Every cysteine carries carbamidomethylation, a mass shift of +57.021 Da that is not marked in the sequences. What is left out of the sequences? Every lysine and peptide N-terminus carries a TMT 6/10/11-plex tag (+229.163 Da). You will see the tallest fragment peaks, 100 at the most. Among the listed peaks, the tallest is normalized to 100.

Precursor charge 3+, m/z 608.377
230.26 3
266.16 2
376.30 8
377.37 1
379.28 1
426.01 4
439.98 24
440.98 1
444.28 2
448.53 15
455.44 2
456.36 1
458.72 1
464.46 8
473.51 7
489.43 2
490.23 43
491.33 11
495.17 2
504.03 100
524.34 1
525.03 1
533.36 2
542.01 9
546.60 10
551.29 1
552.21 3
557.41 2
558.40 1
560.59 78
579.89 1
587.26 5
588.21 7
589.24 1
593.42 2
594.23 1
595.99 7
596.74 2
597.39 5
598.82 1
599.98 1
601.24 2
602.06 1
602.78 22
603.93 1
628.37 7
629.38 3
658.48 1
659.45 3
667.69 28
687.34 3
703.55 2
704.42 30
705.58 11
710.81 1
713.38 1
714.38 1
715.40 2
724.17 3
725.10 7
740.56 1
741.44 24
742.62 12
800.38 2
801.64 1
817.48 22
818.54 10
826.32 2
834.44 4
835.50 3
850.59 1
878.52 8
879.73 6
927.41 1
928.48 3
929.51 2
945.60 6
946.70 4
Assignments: y1 = 376.30; y2 = 490.23; y4 = 704.42; y5 = 817.48; y6 = 945.60; y7^2 = 542.01; b3 = 557.41; b4 = 628.37; b5 = 741.44; b6 = 878.52; b6^2 = 439.98; b7^2 = 504.03; b8^2 = 560.59; b10^2 = 667.69; y3-H2O = 587.26; y4-NH3 = 687.34; y6-NH3 = 928.48; y1 isotope = 377.37; y2 isotope = 491.33; b4 isotope = 629.38; y4 isotope = 705.58; b5 isotope = 742.62; y5 isotope = 818.54; y6-NH3 isotope = 929.51; y6 isotope = 946.70
Proposed peptide: TILALHQLVDNK (99%)
Modified residues: only the fixed ones | Matched intensity: 73% | Source protein: 26S proteasome non-ATPase regulatory subunit 7 B (PAPYR_5107, A0ABQ8UIJ9) | Location: 293-304 | Observed mass: 1822.109 Da | Residues whose order the peaks leave open: T1-L3, V9-D10

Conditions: Source organism: Paratrimastix pyriformis. Sample details: material: cells; tmt channels: differential centrifugation subcellular fractions (LOPIT). The protease used was trypsin. Recorded with CID fragmentation (instrument: Orbitrap Fusion). Low-resolution MS/MS; allow 0.5 m/z on fragment masses.